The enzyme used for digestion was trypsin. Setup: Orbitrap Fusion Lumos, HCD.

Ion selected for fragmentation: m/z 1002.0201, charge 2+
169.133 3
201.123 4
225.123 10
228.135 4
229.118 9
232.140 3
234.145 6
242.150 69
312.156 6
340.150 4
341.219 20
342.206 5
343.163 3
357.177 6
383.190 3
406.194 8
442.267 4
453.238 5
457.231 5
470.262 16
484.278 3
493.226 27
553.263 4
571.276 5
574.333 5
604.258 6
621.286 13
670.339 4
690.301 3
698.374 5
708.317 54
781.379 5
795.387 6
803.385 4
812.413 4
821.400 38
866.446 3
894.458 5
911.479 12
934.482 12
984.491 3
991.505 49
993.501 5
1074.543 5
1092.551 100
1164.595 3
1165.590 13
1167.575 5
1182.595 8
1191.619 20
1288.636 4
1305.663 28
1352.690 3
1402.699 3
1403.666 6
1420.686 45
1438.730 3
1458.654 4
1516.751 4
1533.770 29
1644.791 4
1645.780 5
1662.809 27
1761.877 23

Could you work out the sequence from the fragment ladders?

The 2+ precursor ion, m/z 1002.0201, has neutral mass 2002.026 Da.

The y ions, taken from the C-terminus, build up from water plus a proton (19.018):
y2 234.145: +215.127 = perhaps K + S (order unknown)
y3 406.194: +172.049 = D(+57.02)
y4 493.226: +87.032 = S
y5 621.286: +128.060 = Q
y6 708.317: +87.031 = S
y7 821.400: +113.083 = L/I
y8 934.482: +113.082 = L/I
y9 991.505: +57.023 = G
y10 1092.551: +101.046 = T
y11 1191.619: +99.068 = V
y12 1305.663: +114.044 = N
y13 1420.686: +115.023 = D
y14 1533.770: +113.084 = L/I
y15 1662.809: +129.039 = E
y16 1761.877: +99.068 = V
Step from the final y ion to the whole peptide (MH+): 241.16 = perhaps L/I + Q (order unknown)

Take a proton (1.007) as the start and read the b series from the N-terminus:
b2 242.150: +241.143 = perhaps L/I + Q (order unknown)
b3 341.219: +99.069 = V
b4 470.262: +129.043 = E
b6 698.374: +228.112 = perhaps D + L/I, or E + V, or M + P (order unknown)
b7 812.413: +114.039 = N
b8 911.479: +99.066 = V

The steps fix <241.143>VELDNVTGLLSQSD(cam)<215.127>, where a mass stands for residues that they leave open. Any L could be I.

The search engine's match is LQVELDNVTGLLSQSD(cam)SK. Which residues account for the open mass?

- LQ: calculated 241.143, observed 241.143
- SK: calculated 215.127, observed 215.127
Calculated mass 2002.022 Da; observed 2002.026 Da.

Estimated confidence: probable
Annotated peaks: 234.145: y(2)+ | 406.194: y(3)+ | 493.226: y(4)+ | 621.286: y(5)+ | 708.317: y(6)+ | 821.400: y(7)+ | 934.482: y(8)+ | 991.505: y(9)+ | 1092.551: y(10)+ | 1191.619: y(11)+ | 1305.663: y(12)+ | 1420.686: y(13)+ | 1533.770: y(14)+ | 1662.809: y(15)+ | 1761.877: y(16)+ | 242.150: b(2)+ | 341.219: b(3)+ | 470.262: b(4)+ | 698.374: b(6)+ | 812.413: b(7)+ | 911.479: b(8)+ | 604.258: y(5)-NH3+ | 690.301: y(6)-H2O+ | 803.385: y(7)-H2O+ | 1074.543: y(10)-H2O+ | 1288.636: y(12)-NH3+ | 1403.666: y(13)-NH3+ | 1516.751: y(14)-NH3+ | 1644.791: y(15)-H2O+ | 1645.780: y(15)-NH3+ | 225.123: b(2)-NH3+ | 453.238: b(4)-NH3+ | 795.387: b(7)-NH3+ | 894.458: b(8)-NH3+ | 442.267: a(4)+ | 993.501: precursor-NH3++ | 201.123: int VT | 228.135: int QV | 229.118: int VE | 343.163: int LDN | 357.177: int QVE | 457.231: int VELD